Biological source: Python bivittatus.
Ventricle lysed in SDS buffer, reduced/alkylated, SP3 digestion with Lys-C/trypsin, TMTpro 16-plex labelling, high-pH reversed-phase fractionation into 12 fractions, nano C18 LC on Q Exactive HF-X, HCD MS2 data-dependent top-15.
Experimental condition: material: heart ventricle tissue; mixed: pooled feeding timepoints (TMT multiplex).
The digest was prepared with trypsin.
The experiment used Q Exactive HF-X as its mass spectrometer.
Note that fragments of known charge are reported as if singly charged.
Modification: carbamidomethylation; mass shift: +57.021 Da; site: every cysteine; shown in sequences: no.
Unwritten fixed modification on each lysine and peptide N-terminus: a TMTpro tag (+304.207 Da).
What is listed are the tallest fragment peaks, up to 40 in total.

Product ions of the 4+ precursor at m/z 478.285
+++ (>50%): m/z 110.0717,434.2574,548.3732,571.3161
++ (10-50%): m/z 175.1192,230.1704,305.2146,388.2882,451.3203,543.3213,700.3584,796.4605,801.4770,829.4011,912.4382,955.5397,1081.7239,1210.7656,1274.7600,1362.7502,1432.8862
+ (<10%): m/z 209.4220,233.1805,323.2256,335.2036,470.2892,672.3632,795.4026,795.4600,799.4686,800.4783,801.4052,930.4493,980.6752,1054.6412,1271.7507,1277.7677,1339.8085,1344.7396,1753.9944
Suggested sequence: EHEETKPK
Confidence: 99%
Chemical formula: C66[13C]21H143N15[15N]6O25
Backbone bonds with an ion: 7 of 7
Organism: Python bivittatus
Precursor neutral mass: 1909.111 Da
Peak identities:
y1 451.3203
y2 548.3732
y3 980.6752
y4 1081.7239
y5 1210.7656
y6 1339.8085
b1 434.2574
b2 571.3161
b3 700.3584
b4 829.4011
b5 930.4493
b6 1362.7502
b5-18 912.4382
b6-18 1344.7396
a2 543.3213
a3 672.3632
a4 801.4052
immonium H 110.0717
whole tag 305.2146